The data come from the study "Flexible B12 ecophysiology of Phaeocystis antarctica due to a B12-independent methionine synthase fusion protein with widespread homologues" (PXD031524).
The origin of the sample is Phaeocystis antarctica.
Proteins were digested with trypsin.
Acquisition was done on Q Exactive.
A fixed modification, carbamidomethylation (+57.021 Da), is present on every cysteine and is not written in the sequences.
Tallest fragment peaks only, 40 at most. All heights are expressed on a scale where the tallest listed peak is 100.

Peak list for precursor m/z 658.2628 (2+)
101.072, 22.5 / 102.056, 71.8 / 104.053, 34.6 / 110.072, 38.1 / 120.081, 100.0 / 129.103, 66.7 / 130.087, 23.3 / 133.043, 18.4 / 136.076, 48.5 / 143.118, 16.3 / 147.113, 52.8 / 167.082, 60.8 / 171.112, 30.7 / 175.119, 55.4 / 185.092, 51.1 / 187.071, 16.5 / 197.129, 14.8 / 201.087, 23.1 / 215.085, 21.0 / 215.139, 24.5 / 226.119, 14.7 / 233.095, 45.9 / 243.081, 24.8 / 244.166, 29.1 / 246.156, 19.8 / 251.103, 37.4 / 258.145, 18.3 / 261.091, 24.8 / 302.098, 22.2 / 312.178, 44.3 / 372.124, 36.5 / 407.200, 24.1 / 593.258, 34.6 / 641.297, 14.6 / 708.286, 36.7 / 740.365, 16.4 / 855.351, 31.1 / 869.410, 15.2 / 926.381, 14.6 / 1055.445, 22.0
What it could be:
1) EMEAFDGEMEK: 0.99
Modified residues: none
Chemical formula: C54H82N12O22S2
Monoisotopic mass: 1314.5108 Da
Mass error: +0.2 ppm
Share of listed intensity explained: 55%
Bond coverage: 7 of 10
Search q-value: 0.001
From protein: Homoserine dehydrogenase (PANT1444_LOCUS6602, A0A7S0HGW6)
Protein's organism: Phaeocystis antarctica
Observed mass: 1314.511 Da
Order taken from the database: E1-M2, G7-E8, M9-E10
Ion assignments:
101.072, 22.5 (n/a) / 102.056, 71.8 (a1) / 104.053, 34.6 (imm M) / 110.072, 38.1 (n/a) / 120.081, 100.0 (imm F) / 129.103, 66.7 (y1-H2O) / 130.087, 23.3 (y1-NH3) / 133.043, 18.4 (n/a) / 136.076, 48.5 (n/a) / 143.118, 16.3 (n/a) / 147.113, 52.8 (y1) / 167.082, 60.8 (n/a) / 171.112, 30.7 (n/a) / 175.119, 55.4 (n/a) / 185.092, 51.1 (n/a) / 187.071, 16.5 (internal GE) / 197.129, 14.8 (n/a) / 201.087, 23.1 (internal EA) / 215.085, 21.0 (n/a) / 215.139, 24.5 (n/a) / 226.119, 14.7 (n/a) / 233.095, 45.9 (a2) / 243.081, 24.8 (b2-H2O) / 244.166, 29.1 (n/a) / 246.156, 19.8 (n/a) / 251.103, 37.4 (n/a) / 258.145, 18.3 (y2-H2O) / 261.091, 24.8 (b2) / 302.098, 22.2 (internal DGE) / 312.178, 44.3 (n/a) / 372.124, 36.5 (b3-H2O) / 407.200, 24.1 (y3) / 593.258, 34.6 (y5) / 641.297, 14.6 (n/a) / 708.286, 36.7 (y6) / 740.365, 16.4 (n/a) / 855.351, 31.1 (y7) / 869.410, 15.2 (n/a) / 926.381, 14.6 (y8) / 1055.445, 22.0 (y9)